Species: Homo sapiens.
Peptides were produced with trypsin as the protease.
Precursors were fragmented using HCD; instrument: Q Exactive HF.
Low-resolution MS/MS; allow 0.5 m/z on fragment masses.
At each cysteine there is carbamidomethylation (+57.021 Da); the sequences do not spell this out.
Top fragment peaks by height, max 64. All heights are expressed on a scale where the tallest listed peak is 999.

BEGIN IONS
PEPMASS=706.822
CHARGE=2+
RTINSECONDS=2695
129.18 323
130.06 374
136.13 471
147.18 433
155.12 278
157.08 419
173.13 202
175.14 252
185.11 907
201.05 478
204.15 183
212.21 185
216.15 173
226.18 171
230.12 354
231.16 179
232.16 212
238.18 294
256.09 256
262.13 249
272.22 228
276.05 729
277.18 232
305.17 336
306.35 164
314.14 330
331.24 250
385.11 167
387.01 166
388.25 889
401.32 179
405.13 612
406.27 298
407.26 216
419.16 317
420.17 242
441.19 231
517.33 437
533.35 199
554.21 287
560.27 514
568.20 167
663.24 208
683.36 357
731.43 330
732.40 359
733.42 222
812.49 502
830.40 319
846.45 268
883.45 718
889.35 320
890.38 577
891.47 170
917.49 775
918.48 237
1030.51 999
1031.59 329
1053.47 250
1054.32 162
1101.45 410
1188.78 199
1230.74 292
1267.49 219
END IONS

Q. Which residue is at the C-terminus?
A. Lysine, written K.

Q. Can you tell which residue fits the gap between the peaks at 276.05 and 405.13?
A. Taking the difference yields 129.08, in agreement with glutamate (E), residue mass 129.04.

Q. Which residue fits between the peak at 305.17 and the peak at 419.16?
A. Subtraction gives 113.99, which matches the residue mass of asparagine (N) (114.04).

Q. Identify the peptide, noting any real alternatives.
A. CDEYIEALNTGK (99%)

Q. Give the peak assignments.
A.
129.18: y1-H2O
136.13: immonium Y
147.18: y1
204.15: y2
276.05: b2
305.17: y3
401.32: y4-H2O
405.13: b3
419.16: y4
568.20: b4
663.24: b5-H2O
732.40: y7
733.42: y7 isotope

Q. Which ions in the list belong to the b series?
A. b2, b3 and b4.

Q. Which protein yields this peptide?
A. DNA-directed RNA polymerase III subunit RPC1 (POLR3A, O14802), residues 724 to 735.

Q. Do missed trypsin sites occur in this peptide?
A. Zero missed sites.